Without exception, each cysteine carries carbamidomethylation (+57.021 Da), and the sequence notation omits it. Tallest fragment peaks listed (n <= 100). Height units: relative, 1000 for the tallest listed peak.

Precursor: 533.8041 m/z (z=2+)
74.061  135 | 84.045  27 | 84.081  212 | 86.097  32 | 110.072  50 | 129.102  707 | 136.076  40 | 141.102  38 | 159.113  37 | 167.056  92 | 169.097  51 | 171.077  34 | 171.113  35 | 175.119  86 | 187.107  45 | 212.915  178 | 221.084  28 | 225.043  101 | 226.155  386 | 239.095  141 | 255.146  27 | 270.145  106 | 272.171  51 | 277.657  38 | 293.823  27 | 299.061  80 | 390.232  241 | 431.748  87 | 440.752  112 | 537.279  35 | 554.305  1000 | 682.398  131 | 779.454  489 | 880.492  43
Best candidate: VSTPKPANPR (firm)
Mods: none | Precursor error: +0.5 ppm | Explained intensity: 67% | Bond coverage: 6 of 9 | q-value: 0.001 | Taxon: Dreissena polymorpha | Precursor neutral mass: 1065.594 Da | Order not shown by the fragments: V1-S2, P6-N8
Labelled peaks: 74.061 is imm(T); 84.081 is imm(K-NH3); 159.113 is a_2; 169.097 is b_2-H2O; 175.119 is y_1; 187.107 is b_2; 226.155 is internal-PK; 255.146 is y_2-NH3; 270.145 is b_3-H2O; 272.171 is y_2; 277.657 is y_5++; 390.232 is y_7++; 431.748 is y_8-H2O++; 440.752 is y_8++; 537.279 is y_5-NH3; 554.305 is y_5; 682.398 is y_6; 779.454 is y_7; 880.492 is y_8

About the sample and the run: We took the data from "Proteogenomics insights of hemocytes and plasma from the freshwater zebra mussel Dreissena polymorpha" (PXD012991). The sample was sourced from Dreissena polymorpha. The proteins underwent trypsin digestion. MS instrument: Q Exactive.